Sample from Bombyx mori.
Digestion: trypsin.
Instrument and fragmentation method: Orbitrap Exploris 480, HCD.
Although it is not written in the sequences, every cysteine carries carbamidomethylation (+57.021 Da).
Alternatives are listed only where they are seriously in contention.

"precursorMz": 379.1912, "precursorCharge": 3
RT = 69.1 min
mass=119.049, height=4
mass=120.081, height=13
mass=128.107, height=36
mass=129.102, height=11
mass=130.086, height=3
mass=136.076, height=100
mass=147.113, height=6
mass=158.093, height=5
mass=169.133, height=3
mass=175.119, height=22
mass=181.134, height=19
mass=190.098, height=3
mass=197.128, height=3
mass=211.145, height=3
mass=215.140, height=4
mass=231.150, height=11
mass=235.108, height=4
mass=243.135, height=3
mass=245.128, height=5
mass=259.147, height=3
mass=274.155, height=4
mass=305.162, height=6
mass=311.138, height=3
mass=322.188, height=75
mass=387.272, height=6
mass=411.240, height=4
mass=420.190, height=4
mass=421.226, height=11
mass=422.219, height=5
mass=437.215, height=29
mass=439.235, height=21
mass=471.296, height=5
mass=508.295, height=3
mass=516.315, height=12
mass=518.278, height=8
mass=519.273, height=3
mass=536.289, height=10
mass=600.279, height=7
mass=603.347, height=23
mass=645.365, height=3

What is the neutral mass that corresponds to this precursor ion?
Neutral mass: 1134.552 Da; formula: (m/z − 1.00728) × 3.

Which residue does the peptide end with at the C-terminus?
The residue is arginine (R).

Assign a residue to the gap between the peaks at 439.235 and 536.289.
They sit 97.054 apart, and that matches proline (P) (residue mass 97.053).

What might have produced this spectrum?
KYFPYN(+0.98)FR (high)

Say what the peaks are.
120.08 = F immonium | 136.08 = Y immonium | 158.09 = y1-NH3 | 175.12 = y1 | 245.13 = FP internal | 274.16 = b2-H2O | 305.16 = y2-NH3 | 311.14 = YF internal | 322.19 = y2 | 411.24 = a3 | 420.19 = y3-NH3 | 421.23 = b3-H2O | 437.22 = y3 | 439.24 = b3 | 508.30 = a4 | 518.28 = b4-H2O | 536.29 = b4 | 600.28 = y4